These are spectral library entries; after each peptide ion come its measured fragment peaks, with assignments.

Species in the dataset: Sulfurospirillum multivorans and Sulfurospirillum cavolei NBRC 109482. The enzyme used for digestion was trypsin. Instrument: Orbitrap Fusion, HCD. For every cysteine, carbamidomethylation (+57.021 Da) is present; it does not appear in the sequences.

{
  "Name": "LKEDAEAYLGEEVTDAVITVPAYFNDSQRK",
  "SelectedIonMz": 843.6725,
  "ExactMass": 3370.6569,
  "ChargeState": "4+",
  "productMz": [129.10, 136.08, 171.11, 173.13, 173.45, 187.07, 197.13, 201.12, 213.16, 215.14, 217.08, 259.09, 286.14, 288.12, 296.20, 314.21, 316.11, 359.19, 367.23, 387.19, 395.27, 429.20, 466.30, 468.25, 470.22, 482.26, 486.26, 500.27, 518.31, 557.29, 569.29, 581.33, 583.31, 613.30, 644.36, 662.84, 674.82, 682.38, 686.34, 713.36, 747.38, 757.37, 769.90, 819.44, 838.50, 854.96, 894.44, 912.47, 912.97, 920.44, 936.56, 962.99, 1012.53, 1033.52, 1057.51, 1090.54, 1128.54, 1170.08, 1219.59, 1225.60, 1324.67, 1348.63, 1425.71, 1538.80],
  "i": [14, 29, 4, 6, 6, 14, 8, 8, 5, 10, 8, 5, 9, 17, 13, 7, 16, 5, 6, 18, 5, 6, 5, 6, 6, 7, 7, 8, 9, 5, 10, 5, 6, 78, 8, 18, 9, 8, 9, 22, 5, 16, 43, 18, 5, 11, 9, 13, 15, 26, 9, 24, 7, 20, 7, 8, 5, 6, 9, 100, 6, 14, 12, 5],
  "annotation": ["y1-H2O", "imm(Y)", "internal LG", "internal VT-CO", "", "internal DA", "internal VP", "internal VT", "internal VI", "internal IT", "internal TD", "internal EE", "internal DAV", "internal TDA", "internal VIT-H2O", "internal VIT", "internal EDA", "", "", "internal VTDA", "", "internal LGEE", "", "b4-H2O", "", "", "b4", "", "y4", "b5", "", "", "", "y10 2+", "", "y11 2+", "b12 2+", "", "b6", "y12 2+", "y6", "b7", "y13 2+", "y14 2+", "", "y15 2+", "y7", "y16 2+", "y16 2+ iso1", "b8", "", "y17 2+", "y18 2+", "b9", "y8", "b10", "y9", "y21 2+", "b11", "y10", "y11", "b12", "y12", "y13"]
}
Confidence: 0.99

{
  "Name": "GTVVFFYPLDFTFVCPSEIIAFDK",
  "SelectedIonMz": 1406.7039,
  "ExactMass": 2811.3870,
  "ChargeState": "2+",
  "productMz": [120.08, 147.11, 173.45, 213.16, 240.13, 247.14, 258.14, 262.14, 295.14, 314.17, 326.17, 328.19, 329.22, 346.21, 357.21, 387.20, 388.26, 394.21, 399.26, 405.21, 409.21, 413.24, 427.25, 459.26, 475.26, 476.29, 480.25, 486.27, 504.28, 526.32, 534.27, 550.27, 552.28, 556.28, 587.25, 588.37, 593.33, 598.27, 622.32, 633.34, 649.33, 651.35, 667.35, 697.34, 703.40, 706.41, 715.35, 721.36, 769.39, 796.40, 814.41, 816.48, 820.42, 836.92, 837.92, 1000.00, 1019.54, 1179.57, 1278.64, 1425.71, 1526.76, 1672.82, 1673.83, 1998.99],
  "i": [14, 12, 100, 15, 56, 18, 51, 18, 21, 35, 29, 47, 14, 13, 35, 21, 14, 20, 27, 13, 24, 24, 71, 21, 16, 15, 44, 34, 30, 26, 31, 16, 15, 12, 11, 20, 23, 16, 19, 52, 22, 20, 14, 61, 15, 12, 17, 14, 11, 47, 16, 16, 18, 16, 16, 12, 82, 76, 25, 31, 23, 13, 38, 39],
  "annotation": ["imm(F)", "y1", "", "", "b3-H2O", "internal VF", "b3", "y2", "internal FF", "", "internal PLD", "", "a4", "internal VVF", "b4", "", "", "internal VFF", "", "", "y3", "", "internal EIIA", "", "", "a5", "y4", "b5-H2O", "b5", "", "", "", "", "", "", "", "y5", "", "", "b6-H2O", "", "b6", "", "", "", "y6", "", "internal PLDFTF", "", "b7-H2O", "b7", "", "", "", "", "y17 2+", "y9", "y10", "y11", "y12", "y13", "", "y14", "y17"]
}
Confidence: 0.99

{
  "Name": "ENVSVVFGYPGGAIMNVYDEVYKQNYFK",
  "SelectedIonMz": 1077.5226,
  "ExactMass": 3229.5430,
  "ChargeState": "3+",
  "productMz": [120.08, 129.10, 136.08, 147.11, 173.45, 187.11, 212.10, 226.08, 244.09, 247.14, 268.17, 283.14, 286.18, 297.16, 301.19, 304.17, 325.15, 343.16, 394.17, 395.16, 396.22, 397.21, 412.18, 430.19, 457.24, 493.24, 494.22, 496.18, 511.25, 512.24, 529.26, 571.29, 589.23, 610.32, 673.39, 699.35, 740.38, 772.46, 803.46, 827.44, 843.49, 854.40, 890.49, 942.56, 977.48, 990.50, 1053.56, 1089.58, 1110.03, 1118.54, 1154.61, 1200.07, 1218.62, 1225.65, 1228.58, 1229.09, 1300.64, 1302.12, 1333.64, 1339.16, 1351.65, 1352.15, 1496.71, 1709.82],
  "i": [8, 10, 13, 6, 41, 6, 5, 10, 37, 5, 6, 17, 6, 13, 6, 9, 12, 19, 20, 8, 12, 6, 40, 10, 5, 11, 7, 7, 30, 6, 11, 6, 8, 8, 6, 11, 8, 9, 6, 9, 19, 6, 10, 11, 5, 13, 6, 5, 13, 100, 8, 11, 9, 13, 19, 36, 8, 21, 8, 6, 10, 25, 14, 5],
  "annotation": ["imm(F)", "y1-H2O", "imm(Y)", "y1", "", "internal VS", "internal PGG", "b2-H2O", "b2", "internal VF", "internal VSV-H2O", "internal PGGA", "internal VSV", "", "", "internal VFG", "b3-H2O", "b3", "", "", "internal PGGAI", "", "b4-H2O", "b4", "y3", "", "", "", "b5-H2O", "b5-NH3", "b5", "y4", "", "b6-H2O", "", "y5", "", "", "", "y6", "", "", "", "", "y15 2+", "y7", "", "y8", "y19-NH3 2+", "y19 2+", "", "y20 2+", "y9", "", "y21 2+", "y21 2+ iso1", "", "y22 2+", "y10", "", "y23 2+", "y23 2+ iso1", "y11", "y13"]
}
Confidence: 0.99

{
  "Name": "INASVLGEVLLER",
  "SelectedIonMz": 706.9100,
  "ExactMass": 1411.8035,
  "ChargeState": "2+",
  "productMz": [110.07, 120.08, 129.10, 130.09, 136.08, 147.11, 158.09, 171.11, 173.13, 173.45, 175.12, 183.11, 185.16, 186.09, 187.14, 200.14, 201.12, 211.11, 213.16, 215.14, 218.15, 228.13, 240.13, 251.10, 255.11, 258.14, 270.18, 276.16, 279.10, 282.18, 299.17, 304.16, 341.18, 351.17, 354.18, 368.19, 372.19, 377.20, 386.20, 396.22, 417.25, 450.23, 467.26, 468.25, 485.27, 530.33, 585.28, 592.84, 600.81, 619.31, 629.40, 657.35, 758.44, 766.37, 815.46, 879.46, 928.55, 950.50, 1023.53, 1027.62, 1114.65, 1185.68, 1200.61, 1299.73],
  "i": [8, 19, 27, 9, 17, 18, 6, 8, 8, 6, 14, 9, 13, 18, 6, 8, 10, 9, 8, 6, 6, 52, 10, 8, 12, 10, 7, 8, 6, 6, 21, 6, 5, 10, 18, 18, 8, 7, 7, 6, 7, 7, 14, 6, 10, 9, 8, 25, 7, 7, 16, 7, 9, 15, 100, 11, 100, 7, 6, 34, 39, 36, 9, 7],
  "annotation": ["", "", "", "", "", "", "y1-NH3", "internal LG", "", "", "y1", "", "internal VL-CO", "internal NA", "", "a2", "", "b2-NH3", "internal VL", "", "", "b2", "internal ASV-H2O", "", "", "internal ASV", "internal VLG", "", "", "", "b3", "y2", "", "", "", "b4-H2O", "internal NASV", "", "b4", "", "y3", "", "b5-H2O", "b5-NH3", "b5", "y4", "", "", "", "", "y5", "", "y6", "", "y7", "", "y8", "", "", "y9", "y10", "y11", "", "y12"]
}
Confidence: 0.99

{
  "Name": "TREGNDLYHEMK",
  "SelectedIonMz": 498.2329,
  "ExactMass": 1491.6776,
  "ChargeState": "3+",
  "productMz": [129.10, 130.09, 136.08, 147.11, 173.13, 183.11, 201.12, 233.17, 239.11, 241.13, 249.10, 249.16, 257.12, 258.16, 261.16, 267.11, 272.63, 278.15, 279.64, 301.13, 319.63, 328.64, 337.15, 354.16, 368.18, 371.18, 379.69, 380.14, 387.20, 389.19, 398.15, 407.20, 410.71, 416.16, 430.17, 444.22, 461.25, 492.23, 492.56, 526.25, 529.76, 543.26, 543.75, 544.26, 558.26, 561.21, 588.31, 594.28, 599.27, 599.76, 601.31, 608.27, 629.27, 656.26, 671.35, 673.29, 682.80, 689.31, 707.32, 735.35, 786.38, 820.40, 921.45, 949.44],
  "i": [24, 16, 37, 20, 3, 7, 5, 6, 3, 7, 4, 3, 2, 5, 3, 20, 12, 16, 2, 13, 3, 4, 14, 9, 2, 3, 3, 6, 2, 14, 4, 11, 5, 3, 20, 5, 2, 2, 4, 3, 6, 2, 14, 40, 14, 5, 15, 4, 2, 3, 5, 24, 2, 4, 3, 100, 3, 2, 33, 5, 23, 3, 5, 19],
  "annotation": ["y1-H2O", "y1-NH3", "imm(Y)", "y1", "", "", "", "", "internal HE-CO", "b2-NH3", "internal HE-H2O", "", "", "b2", "", "internal HE", "y4 2+", "y2", "b5 2+", "internal YH", "", "b6-NH3 2+", "b6 2+", "y5 2+", "", "", "", "internal HEM-H2O", "b3", "y3-H2O", "internal HEM", "y3", "y6 2+", "", "internal YHE", "b4", "", "precursor-H2O 3+", "precursor-NH3 3+", "y4-H2O", "", "internal LYHE", "b9 2+", "y4", "b5", "internal YHEM", "", "", "b10-H2O 2+", "b10-NH3 2+", "", "b10 2+", "", "b6-NH3", "", "b6", "", "y5-H2O", "y5", "", "b7", "y6", "a8", "b8"]
}
Confidence: 0.99

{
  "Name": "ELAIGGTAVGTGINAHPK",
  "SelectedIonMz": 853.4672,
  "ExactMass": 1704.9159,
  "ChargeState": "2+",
  "productMz": [129.10, 136.08, 147.11, 157.13, 173.45, 175.12, 185.13, 215.14, 225.12, 243.13, 244.17, 261.16, 268.17, 269.12, 287.13, 296.16, 314.17, 371.19, 381.22, 381.25, 399.26, 409.24, 427.25, 428.21, 452.26, 466.27, 529.26, 566.31, 582.29, 600.30, 606.32, 623.33, 624.33, 631.34, 640.34, 651.32, 677.36, 687.88, 695.37, 696.88, 713.38, 732.41, 736.41, 750.39, 794.44, 811.47, 821.43, 822.40, 835.91, 837.46, 844.42, 844.46, 876.47, 894.48, 979.50, 993.55, 1036.52, 1064.59, 1165.63, 1222.65, 1261.67, 1279.68, 1392.76, 1463.79],
  "i": [15, 6, 8, 11, 23, 12, 8, 20, 7, 37, 30, 6, 13, 7, 9, 23, 88, 9, 13, 10, 12, 7, 8, 5, 6, 5, 7, 12, 6, 6, 6, 5, 9, 5, 7, 17, 7, 6, 9, 14, 6, 6, 18, 9, 6, 16, 6, 15, 7, 18, 16, 9, 6, 100, 6, 46, 16, 34, 15, 27, 12, 91, 12, 6],
  "annotation": ["y1-H2O", "", "y1", "internal LA-CO", "", "", "internal LA", "a2", "b2-H2O", "b2", "y2", "", "", "", "internal GGTA", "b3-H2O", "b3", "", "y3", "", "a4", "b4-H2O", "b4", "", "y4", "b5-H2O", "", "y5", "", "", "", "", "b7-H2O", "y14-H2O 2+", "y14 2+", "", "", "y15-H2O 2+", "b8-H2O", "y15 2+", "b8", "y16 2+", "y7", "", "b9-H2O", "", "", "", "", "y8", "", "precursor-H2O 2+", "y9-H2O", "y9", "", "y10", "", "y11", "y12", "y13", "y14-H2O", "y14", "y15", "y16"]
}
Confidence: 0.99